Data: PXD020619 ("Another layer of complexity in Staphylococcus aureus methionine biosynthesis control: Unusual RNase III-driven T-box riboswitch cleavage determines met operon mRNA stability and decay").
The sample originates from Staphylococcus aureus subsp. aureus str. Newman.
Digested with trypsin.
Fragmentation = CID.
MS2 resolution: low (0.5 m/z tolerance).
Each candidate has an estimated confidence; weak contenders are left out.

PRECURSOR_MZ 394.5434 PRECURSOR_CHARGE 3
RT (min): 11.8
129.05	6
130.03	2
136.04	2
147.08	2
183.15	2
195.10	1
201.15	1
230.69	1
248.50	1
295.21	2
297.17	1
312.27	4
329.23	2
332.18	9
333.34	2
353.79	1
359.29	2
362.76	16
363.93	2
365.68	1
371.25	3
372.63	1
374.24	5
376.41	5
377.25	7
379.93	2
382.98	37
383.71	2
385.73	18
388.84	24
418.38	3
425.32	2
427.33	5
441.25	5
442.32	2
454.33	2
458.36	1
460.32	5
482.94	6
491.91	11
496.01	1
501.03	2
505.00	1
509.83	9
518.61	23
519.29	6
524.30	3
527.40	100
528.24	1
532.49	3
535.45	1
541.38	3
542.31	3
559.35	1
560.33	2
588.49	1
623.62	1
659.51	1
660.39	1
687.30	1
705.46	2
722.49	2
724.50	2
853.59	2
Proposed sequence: KAEETYKGQK
ID confidence: almost certain
Formula: C51H84N14O18
Calculated mass: 1180.6088 Da
Precursor error: -0.4 ppm
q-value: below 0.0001
Order taken from the database: T5-Y6, G8-Q9
Ions assigned: 136.04 (immonium Y), 147.08 (y1+), 332.18 (y3+), 362.76 (y6++), 388.84 (precursor-H2O+++), 427.33 (y7++), 441.25 (b4-NH3+), 460.32 (y4+), 491.91 (y8++), 518.61 (b9++ or y9-H2O++), 527.40 (y9++), 722.49 (b6+)